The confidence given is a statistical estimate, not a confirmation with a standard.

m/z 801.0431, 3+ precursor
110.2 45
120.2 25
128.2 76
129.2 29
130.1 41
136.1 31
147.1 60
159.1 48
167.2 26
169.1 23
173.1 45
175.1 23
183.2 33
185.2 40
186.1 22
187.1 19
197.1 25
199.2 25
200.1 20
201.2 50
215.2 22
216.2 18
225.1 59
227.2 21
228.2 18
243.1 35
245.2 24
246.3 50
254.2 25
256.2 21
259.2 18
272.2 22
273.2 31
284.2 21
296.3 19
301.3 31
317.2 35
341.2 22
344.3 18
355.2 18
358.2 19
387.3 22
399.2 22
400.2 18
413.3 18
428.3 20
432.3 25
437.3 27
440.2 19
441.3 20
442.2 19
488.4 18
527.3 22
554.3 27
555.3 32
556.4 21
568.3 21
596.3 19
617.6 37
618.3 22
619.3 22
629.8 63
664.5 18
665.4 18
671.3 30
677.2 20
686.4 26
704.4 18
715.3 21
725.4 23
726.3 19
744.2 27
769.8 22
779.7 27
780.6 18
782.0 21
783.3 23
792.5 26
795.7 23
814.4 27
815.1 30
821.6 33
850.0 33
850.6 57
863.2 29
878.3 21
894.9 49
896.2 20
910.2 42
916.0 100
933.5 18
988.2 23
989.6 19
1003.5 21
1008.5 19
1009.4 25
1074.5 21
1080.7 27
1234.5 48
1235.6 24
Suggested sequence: LSANWMAAAGH[Carbamidomethyl]PGEDAGLYDAVK (75%); or something unlisted (25%)
Neutral mass: 2400.107 Da
Explained peaks:
136.1  Imm-Y
147.1  y_1
159.1  Imm-W
173.1  a_2
201.2  b_2
246.3  y_2
254.2  b_3-H2O
272.2  b_3
317.2  y_3
432.3  y_4
554.3  b_5-H2O
617.6  y_12^2
783.3  b_15^2
814.4  y_16^2
850.0  y_17^2
1008.5  y_19^2
1080.7  y_10
1234.5  y_12
1235.6  y_12 isotope

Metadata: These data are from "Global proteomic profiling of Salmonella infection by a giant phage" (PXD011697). Sample conditions: organism: Salmonella enterica serovar Typhimurium; material: cells; medium: M9CA medium with glucose. Enzyme: trypsin. The mass spectrometer used for acquisition was Orbitrap Fusion Lumos. MS2 resolution: low (0.5 m/z tolerance).